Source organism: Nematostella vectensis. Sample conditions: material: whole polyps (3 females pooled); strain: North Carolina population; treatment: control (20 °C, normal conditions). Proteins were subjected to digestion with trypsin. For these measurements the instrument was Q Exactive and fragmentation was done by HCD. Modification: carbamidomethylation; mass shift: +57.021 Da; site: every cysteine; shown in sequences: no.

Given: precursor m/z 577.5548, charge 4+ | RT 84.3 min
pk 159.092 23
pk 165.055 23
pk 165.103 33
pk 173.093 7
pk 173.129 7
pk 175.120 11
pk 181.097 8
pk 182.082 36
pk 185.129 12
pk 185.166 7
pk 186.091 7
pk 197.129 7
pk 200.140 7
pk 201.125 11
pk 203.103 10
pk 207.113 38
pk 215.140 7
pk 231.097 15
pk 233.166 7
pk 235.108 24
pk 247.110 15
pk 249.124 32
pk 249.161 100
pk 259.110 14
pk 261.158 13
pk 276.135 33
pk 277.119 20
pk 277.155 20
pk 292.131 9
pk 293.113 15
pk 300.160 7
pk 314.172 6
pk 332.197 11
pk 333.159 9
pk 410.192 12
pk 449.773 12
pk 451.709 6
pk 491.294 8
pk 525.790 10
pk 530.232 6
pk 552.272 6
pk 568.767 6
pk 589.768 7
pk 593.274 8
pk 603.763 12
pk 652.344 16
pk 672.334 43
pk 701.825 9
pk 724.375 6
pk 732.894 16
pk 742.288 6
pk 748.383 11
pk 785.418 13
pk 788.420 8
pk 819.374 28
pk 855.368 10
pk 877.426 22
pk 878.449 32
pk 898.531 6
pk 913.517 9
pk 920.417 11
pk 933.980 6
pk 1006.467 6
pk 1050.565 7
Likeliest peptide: YIFQYQSDVIHKIPNEANK (confidence 99%)
Chemical formula: C106H159N27O31; Error: +8.9 ppm; Bonds covered: 9 of 18; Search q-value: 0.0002
Interpreted peaks: 249.161 = a2, 672.334 = y6, 878.449 = y15²⁺, 277.155 = b2, 732.894 = y13²⁺, 261.158 = y2, 785.418 = y7, 332.197 = y3, 525.790 = y9²⁺, 913.517 = y8, 788.420 = y14-NH3²⁺, 1050.565 = y9, 724.375 = y13-NH3²⁺, 933.980 = y16-NH3²⁺, 552.272 = b4